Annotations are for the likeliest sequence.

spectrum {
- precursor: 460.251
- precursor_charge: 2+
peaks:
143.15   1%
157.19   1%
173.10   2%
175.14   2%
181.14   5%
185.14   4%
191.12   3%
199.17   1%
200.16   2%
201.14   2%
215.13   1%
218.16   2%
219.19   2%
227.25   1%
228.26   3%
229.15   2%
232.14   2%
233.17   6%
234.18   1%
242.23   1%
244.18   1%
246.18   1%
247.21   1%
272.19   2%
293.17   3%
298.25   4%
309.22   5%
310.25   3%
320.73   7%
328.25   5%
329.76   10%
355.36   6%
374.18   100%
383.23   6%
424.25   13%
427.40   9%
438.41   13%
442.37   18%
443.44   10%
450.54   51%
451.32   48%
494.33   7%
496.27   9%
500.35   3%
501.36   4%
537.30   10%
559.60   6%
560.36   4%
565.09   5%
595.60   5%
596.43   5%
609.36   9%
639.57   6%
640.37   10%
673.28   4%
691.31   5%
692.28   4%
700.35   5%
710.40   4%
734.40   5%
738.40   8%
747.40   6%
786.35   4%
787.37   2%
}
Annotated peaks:
  181.14 y1 +R(+6.02)
  309.22 y2 +Q
  424.25 y3 +D
  537.30 y4 +L
  747.40 y6 +PL
  374.18 y6++
  383.23 b4
  496.27 b5 +L
Leading candidate: GDPLLDQR(+6.02), secure, 98%
Molecular formula: C32[13C]6H64N12O14
Calculated monoisotopic mass: 918.4866 Da
Bonds covered: 5 of 7
From protein: U5 small nuclear ribonucleoprotein 200 kDa helicase (SNRNP200, O75643)
Position in protein: 945-952

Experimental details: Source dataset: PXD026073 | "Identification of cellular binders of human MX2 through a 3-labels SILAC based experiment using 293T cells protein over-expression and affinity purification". Sampled organism(s): Homo sapiens. Digestion of the proteins employed trypsin. MS/MS acquired on LTQ Orbitrap Velos. Fragment masses are of low resolution, good to about 0.5 m/z.